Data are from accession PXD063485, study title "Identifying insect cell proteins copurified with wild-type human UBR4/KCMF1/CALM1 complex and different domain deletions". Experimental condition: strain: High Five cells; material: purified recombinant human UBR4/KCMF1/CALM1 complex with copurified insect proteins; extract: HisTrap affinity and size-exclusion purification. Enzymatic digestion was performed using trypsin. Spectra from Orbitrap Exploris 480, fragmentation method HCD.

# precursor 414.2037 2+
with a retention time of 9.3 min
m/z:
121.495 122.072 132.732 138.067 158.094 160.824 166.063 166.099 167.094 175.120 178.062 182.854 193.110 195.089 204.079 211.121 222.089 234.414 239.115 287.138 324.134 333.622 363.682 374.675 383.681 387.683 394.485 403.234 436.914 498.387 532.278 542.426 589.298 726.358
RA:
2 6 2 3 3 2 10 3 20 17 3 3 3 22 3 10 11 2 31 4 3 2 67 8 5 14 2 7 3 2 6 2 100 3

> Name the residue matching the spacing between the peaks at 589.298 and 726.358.
With a residue mass of 137.059, histidine (H) matches the gap of 137.060.

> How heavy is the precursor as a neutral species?
Taking the proton mass 1.00728 off the m/z and then multiplying by 2 gives 826.393 Da.

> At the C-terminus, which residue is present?
Arginine [R].

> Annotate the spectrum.
158.094 is y1-NH3+ | 167.094 is internal HG-CO | 175.120 is y1+ | 195.089 is internal HG | 211.121 is a2+ | 239.115 is b2+ | 287.138 is y2-NH3+ | 324.134 is internal HGE | 363.682 is y6++ | 403.234 is y3+ | 532.278 is y4+ | 589.298 is y5+ | 726.358 is y6+

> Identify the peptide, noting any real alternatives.
THGEVER, very high

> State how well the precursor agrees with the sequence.
The deviation from the calculated m/z of 414.2039 is -0.6 ppm.

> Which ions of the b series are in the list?
b2.